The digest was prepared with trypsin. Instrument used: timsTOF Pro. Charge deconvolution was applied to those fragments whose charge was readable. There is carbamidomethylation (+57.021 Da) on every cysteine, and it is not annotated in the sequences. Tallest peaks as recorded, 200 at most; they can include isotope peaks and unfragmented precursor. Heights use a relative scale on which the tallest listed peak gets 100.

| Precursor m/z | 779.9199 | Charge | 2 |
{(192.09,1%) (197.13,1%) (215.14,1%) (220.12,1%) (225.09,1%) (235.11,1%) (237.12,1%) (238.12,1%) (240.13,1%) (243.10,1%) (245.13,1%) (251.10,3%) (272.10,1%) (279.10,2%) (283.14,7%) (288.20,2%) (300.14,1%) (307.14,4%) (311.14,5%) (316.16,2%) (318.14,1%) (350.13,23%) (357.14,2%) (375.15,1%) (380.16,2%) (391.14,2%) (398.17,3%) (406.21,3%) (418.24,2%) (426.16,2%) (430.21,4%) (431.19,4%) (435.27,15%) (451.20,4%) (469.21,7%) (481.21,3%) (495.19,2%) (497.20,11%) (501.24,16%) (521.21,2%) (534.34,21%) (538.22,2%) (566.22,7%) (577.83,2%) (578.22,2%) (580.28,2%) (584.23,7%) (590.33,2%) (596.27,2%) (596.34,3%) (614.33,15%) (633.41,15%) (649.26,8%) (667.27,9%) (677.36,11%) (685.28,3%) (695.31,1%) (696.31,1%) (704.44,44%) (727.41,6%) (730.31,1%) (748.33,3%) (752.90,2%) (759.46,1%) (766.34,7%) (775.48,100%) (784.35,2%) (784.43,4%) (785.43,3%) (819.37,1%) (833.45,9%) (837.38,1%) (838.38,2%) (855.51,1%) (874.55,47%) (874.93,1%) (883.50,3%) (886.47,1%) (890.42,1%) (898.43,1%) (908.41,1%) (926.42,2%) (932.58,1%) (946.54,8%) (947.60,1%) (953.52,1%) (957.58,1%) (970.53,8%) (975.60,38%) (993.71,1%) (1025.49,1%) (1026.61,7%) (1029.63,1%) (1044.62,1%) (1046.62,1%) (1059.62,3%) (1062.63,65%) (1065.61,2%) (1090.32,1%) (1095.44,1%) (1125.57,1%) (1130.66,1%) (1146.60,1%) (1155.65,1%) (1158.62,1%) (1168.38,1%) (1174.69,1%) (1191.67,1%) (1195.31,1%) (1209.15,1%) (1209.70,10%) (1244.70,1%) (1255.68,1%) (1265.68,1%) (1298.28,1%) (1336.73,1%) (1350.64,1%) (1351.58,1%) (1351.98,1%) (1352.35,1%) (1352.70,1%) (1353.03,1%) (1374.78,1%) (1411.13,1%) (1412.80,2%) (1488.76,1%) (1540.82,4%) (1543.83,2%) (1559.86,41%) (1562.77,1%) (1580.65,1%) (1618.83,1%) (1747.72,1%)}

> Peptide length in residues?
Length: 14 residues.

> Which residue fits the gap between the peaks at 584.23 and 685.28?
That is a gap of 101.05, so it matches threonine (T) (residue mass 101.05).

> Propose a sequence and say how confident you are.
ADYFSTVAAVVFLR [99%]

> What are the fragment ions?
mz,ion
235.11,internal-FS
251.10,internal-DY-CO
279.10,internal-DY
283.14,internal-YF-CO
288.20,y2
311.14,internal-YF
350.13,b3
380.16,internal-YFS-H2O
398.17,internal-YFS
418.24,y3-NH3
426.16,internal-DYF
435.27,y3
469.21,a4
497.20,b4
534.34,y4
566.22,b5-H2O
584.23,b5
596.34,y11-H2O(2+)
633.41,y5
667.27,b6-H2O
685.28,b6
704.44,y6
766.34,b7-H2O
775.48,y7
784.35,b7
837.38,b8-H2O
874.55,y8
898.43,a9
908.41,b9-H2O
926.42,b9
957.58,y9-H2O
975.60,y9
1025.49,b10
1044.62,y10-H2O
1062.63,y10
1209.70,y11

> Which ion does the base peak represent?
The peak at m/z 775.48 comes from y7, that is, the last 7 residues (AAVVFLR), charge 1+.

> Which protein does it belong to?
Replication protein A 70 kDa DNA-binding subunit (Rpa1, Q8VEE4), residues 468 to 481.